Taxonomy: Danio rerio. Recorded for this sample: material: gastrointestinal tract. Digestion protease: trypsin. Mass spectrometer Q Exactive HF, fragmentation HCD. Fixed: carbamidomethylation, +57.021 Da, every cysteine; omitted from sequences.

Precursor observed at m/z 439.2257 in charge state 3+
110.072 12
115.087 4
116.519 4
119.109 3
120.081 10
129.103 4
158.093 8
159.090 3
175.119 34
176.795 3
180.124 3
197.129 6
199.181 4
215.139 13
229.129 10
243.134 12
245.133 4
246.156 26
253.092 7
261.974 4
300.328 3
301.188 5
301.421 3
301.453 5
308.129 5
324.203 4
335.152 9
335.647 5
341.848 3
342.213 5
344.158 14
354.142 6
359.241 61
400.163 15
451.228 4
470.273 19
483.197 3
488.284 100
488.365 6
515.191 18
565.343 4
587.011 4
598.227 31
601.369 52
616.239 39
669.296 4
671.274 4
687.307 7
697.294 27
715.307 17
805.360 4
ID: DFHDTVLELAR - near certain
Calculated mass: 1314.6568 Da
Precursor mass error: -1.2 ppm
Matched intensity: 81%
Cleavages seen: 8 of 10
What each peak is: immonium H at 110.072, immonium F at 120.081, y1-17 at 158.093, y1 at 175.119, y3^2 at 180.124, LE-28 internal at 215.139, y2-17 at 229.129, LE internal at 243.134, y2 at 246.156, HD internal at 253.092, y5^2 at 301.188, y3-17 at 342.213, HDT internal at 354.142, y3 at 359.241, b3 at 400.163, y4-18 at 470.273, y4 at 488.284, b4 at 515.191, b5-18 at 598.227, y5 at 601.369, b5 at 616.239, a6 at 687.307, b6-18 at 697.294, b6 at 715.307